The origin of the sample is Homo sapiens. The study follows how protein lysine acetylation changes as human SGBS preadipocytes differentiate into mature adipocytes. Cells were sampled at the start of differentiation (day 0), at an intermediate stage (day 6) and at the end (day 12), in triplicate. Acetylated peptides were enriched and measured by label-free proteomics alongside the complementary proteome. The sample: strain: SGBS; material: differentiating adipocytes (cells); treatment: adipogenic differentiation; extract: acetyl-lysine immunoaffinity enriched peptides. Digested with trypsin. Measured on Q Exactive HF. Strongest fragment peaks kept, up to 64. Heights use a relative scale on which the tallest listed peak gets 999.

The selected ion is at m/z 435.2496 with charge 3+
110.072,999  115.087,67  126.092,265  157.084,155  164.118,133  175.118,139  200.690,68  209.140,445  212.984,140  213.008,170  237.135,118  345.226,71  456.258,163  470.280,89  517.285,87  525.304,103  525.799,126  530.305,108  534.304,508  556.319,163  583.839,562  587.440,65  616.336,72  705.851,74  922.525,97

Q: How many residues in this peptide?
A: A total of 10 residues.

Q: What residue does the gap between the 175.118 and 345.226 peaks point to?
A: Peak-to-peak difference 170.108; matches lysine (K) with acetylation, residue mass 170.106.

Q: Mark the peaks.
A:
m/z 175.118: y1
m/z 345.226: y2
m/z 556.319: y4
m/z 470.280: y7^2+
m/z 534.304: y8^2+
m/z 583.839: y9^2+
m/z 237.135: b2
m/z 922.525: y7-NH3
m/z 525.799: y8-NH3^2+
m/z 209.140: a2
m/z 110.072: H immonium
m/z 126.092: K(ac)-NH3 immonium

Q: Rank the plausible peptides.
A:
1. HVQLNRPNK[+42.0106]R (0.99)

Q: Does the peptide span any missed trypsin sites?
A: None present.

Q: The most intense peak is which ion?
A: That peak, m/z 110.072, is H immonium: the immonium ion of histidine.

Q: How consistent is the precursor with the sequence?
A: Compared with the calculated m/z (435.2496), the error amounts to +0.1 ppm.

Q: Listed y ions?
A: y1, y2, y4, y7, y8 and y9.